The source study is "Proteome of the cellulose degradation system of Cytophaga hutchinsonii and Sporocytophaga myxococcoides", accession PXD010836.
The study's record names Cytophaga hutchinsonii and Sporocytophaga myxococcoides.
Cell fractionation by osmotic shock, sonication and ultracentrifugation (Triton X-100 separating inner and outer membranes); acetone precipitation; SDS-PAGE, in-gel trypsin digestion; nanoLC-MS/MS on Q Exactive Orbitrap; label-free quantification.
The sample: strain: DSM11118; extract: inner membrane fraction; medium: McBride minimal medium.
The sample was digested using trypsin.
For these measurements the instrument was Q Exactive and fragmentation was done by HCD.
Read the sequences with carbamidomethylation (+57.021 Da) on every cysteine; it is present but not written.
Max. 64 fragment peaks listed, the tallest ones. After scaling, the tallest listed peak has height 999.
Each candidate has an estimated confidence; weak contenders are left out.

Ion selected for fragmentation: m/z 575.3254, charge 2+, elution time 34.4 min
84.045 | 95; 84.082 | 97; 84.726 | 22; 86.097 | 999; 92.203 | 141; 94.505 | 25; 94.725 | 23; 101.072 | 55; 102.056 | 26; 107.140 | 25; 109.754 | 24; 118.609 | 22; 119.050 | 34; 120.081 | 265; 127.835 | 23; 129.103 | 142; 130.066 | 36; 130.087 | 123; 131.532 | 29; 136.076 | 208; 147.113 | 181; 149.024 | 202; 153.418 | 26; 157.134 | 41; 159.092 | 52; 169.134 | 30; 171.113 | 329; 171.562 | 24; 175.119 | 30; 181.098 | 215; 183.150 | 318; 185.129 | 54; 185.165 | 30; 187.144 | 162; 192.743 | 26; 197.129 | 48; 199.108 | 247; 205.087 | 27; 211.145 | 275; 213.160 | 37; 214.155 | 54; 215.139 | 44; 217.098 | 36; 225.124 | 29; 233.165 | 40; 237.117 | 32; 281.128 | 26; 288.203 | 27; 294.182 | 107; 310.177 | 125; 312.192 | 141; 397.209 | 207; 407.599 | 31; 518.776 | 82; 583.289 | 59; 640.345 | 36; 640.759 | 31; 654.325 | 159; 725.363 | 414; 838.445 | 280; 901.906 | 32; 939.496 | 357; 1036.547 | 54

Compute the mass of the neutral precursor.
1148.636 Da [(m/z − 1.00728) × 2].

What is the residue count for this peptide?
10 amino acid residues.

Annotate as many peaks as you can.
147.113 [y1], 310.177 [y2], 397.209 [y3], 583.289 [y4], 654.325 [y5], 725.363 [y6], 838.445 [y7], 939.496 [y8], 1036.547 [y9], 518.776 [y9^2+], 211.145 [b2], 312.192 [b3], 129.103 [y1-18], 130.087 [y1-17], 294.182 [b3-18], 183.150 [a2], 157.134 [int(IA-28)], 171.113 [int(PT-28)], 181.098 [int(PT-18)], 185.129 [int(IA)], 187.144 [int(TI-28)], 197.129 [int(TI-18)], 199.108 [int(PT)], 215.139 [int(TI)], 640.345 [int(PTIAAW)], 84.082 [imm(K-17)], 86.097 [imm(L/I)], 136.076 [imm(Y)], 159.092 [imm(W)]

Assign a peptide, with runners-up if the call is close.
1. LPTIAAWSYK, probability 99%